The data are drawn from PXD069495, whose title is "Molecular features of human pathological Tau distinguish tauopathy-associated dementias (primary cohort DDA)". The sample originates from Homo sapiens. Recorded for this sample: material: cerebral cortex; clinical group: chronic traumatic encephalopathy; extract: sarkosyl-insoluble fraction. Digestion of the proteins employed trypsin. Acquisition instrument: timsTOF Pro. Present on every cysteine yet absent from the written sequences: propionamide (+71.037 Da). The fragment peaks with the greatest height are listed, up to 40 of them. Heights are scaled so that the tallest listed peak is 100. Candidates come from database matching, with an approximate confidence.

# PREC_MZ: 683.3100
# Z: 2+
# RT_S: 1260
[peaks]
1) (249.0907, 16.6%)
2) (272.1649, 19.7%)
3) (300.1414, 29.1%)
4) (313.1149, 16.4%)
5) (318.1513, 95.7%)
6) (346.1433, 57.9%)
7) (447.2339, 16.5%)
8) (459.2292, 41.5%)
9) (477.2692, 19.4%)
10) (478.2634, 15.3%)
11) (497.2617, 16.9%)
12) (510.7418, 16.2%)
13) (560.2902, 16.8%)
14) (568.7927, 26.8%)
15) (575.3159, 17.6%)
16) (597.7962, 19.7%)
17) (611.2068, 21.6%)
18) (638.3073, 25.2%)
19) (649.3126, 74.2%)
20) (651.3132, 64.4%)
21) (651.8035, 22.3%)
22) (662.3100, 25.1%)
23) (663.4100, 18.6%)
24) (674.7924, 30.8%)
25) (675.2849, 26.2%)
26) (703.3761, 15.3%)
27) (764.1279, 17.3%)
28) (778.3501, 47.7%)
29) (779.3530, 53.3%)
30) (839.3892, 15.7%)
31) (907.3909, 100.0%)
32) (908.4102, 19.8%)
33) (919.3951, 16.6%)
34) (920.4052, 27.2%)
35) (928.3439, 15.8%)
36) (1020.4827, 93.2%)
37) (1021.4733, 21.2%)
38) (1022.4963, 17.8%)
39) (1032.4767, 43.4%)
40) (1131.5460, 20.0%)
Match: (fo)-MSVIEEGDCKR [moderate]; alternatively MS(fo)VIEEGDCKR [very low]
Too few site-determining ions to place the modification firmly.
Measured neutral mass: 1364.605 Da
Marked peaks, assuming the first: a3 at 318.1513, b3 at 346.1433, b4 at 459.2292, y3 at 477.2692, y8^2 at 510.7418, y5 at 649.3126, parent-17^2 at 674.7924, y6 at 778.3501, y7 at 907.3909, y8 at 1020.4827